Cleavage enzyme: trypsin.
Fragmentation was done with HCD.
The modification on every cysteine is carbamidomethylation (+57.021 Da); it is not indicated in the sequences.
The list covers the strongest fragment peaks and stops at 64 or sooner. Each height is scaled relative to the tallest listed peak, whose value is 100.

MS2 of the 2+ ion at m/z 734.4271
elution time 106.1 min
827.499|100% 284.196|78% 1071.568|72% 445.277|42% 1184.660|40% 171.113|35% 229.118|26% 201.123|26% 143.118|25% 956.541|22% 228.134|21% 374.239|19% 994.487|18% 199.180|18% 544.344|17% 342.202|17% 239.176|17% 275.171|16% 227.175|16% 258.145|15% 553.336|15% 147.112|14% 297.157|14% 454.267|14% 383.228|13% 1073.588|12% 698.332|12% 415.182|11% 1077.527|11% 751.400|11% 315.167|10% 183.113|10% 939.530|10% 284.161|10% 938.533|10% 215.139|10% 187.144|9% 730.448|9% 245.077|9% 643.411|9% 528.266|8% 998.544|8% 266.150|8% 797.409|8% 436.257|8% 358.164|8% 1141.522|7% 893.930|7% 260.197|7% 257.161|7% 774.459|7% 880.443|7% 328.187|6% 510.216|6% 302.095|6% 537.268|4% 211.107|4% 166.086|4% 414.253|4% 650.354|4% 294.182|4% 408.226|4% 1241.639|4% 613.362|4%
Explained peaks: y1 +K = 147.112, y2 +Q = 275.171, y3 +V = 374.239, y4 +A = 445.277, y5 +V = 544.344, y6 +V = 643.411, y7 +S = 730.448, y8 +P = 827.499, y8++ = 414.253, y9 +E = 956.541, y10 +D = 1071.568, y11 +L = 1184.660, b2 +GI = 171.113, b3 +I = 284.196, y2-H2O = 257.161, y2-NH3 = 258.145, y9-H2O = 938.533, a2 = 143.118, internal-II-CO = 199.180, internal-II = 227.175, internal-VQ = 228.134, internal-DE = 245.077, internal-PSV-H2O = 266.150, internal-PSV = 284.161, internal-ILD = 342.202, internal-LDE = 358.164, internal-PSVV = 383.228, internal-PSVVA = 454.267, internal-PSVVAV = 553.336, y9-H2O isotope = 939.530
Top candidate: GIILDEPSVVAVQK [confident, 99%]
Mods: none; Molecular formula: C66H114N16O21; Mass error: +3.5 ppm; Bonds covered: 12 of 13; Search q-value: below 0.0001; Measured neutral mass: 1466.840 Da
Looks chimeric with: DIVM[Oxidation]NETLENFK (2+), giving b2 = 229.118, y2 = 294.182, b3 = 328.187, y3 = 408.226, y4 = 537.268, y5 = 650.354, y6 = 751.400, y7 = 880.443, y8 = 994.487, y9 = 1141.522